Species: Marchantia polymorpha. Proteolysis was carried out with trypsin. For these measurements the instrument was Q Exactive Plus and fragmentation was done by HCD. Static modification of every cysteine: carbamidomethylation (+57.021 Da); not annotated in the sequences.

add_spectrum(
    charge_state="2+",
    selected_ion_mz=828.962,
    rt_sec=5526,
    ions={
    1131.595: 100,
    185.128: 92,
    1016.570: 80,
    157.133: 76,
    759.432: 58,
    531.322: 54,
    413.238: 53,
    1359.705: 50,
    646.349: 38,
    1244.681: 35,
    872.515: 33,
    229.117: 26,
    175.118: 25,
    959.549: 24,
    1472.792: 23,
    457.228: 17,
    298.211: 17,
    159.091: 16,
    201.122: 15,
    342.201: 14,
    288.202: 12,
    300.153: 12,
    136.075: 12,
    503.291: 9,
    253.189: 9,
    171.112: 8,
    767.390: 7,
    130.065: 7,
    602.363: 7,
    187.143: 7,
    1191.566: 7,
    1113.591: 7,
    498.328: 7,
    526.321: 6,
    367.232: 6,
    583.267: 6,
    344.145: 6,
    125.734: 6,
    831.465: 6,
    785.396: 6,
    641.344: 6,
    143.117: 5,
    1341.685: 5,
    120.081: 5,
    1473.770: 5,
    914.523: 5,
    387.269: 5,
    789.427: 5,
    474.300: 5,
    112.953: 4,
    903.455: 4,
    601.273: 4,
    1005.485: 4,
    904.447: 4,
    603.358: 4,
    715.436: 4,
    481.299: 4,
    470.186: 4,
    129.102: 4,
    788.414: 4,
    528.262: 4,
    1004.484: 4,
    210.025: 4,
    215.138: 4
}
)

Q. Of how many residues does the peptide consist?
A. Peptide length = 16 residues.

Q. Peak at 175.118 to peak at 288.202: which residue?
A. The distance between the peaks is 113.084, which fits the residue mass of leucine or isoleucine (L/I), 113.084.

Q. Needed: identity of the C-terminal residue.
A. That is arginine (R).

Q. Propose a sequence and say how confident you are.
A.
* AILDLDGSILDGSVIR: 99%

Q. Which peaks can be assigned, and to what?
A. 157.133 [a2], 175.118 [y1], 185.128 [b2], 201.122 [internal SI], 229.117 [internal LD], 288.202 [y2], 298.211 [b3], 342.201 [internal ILD], 344.145 [internal DLD], 387.269 [y3], 413.238 [b4], 457.228 [internal LDLD], 474.300 [y4], 498.328 [a5], 526.321 [b5], 531.322 [y5], 641.344 [b6], 646.349 [y6], 759.432 [y7], 767.390 [b8-H2O], 785.396 [b8], 872.515 [y8], 959.549 [y9], 1016.570 [y10], 1113.591 [y11-H2O], 1131.595 [y11], 1244.681 [y12], 1341.685 [y13-H2O], 1359.705 [y13], 1472.792 [y14]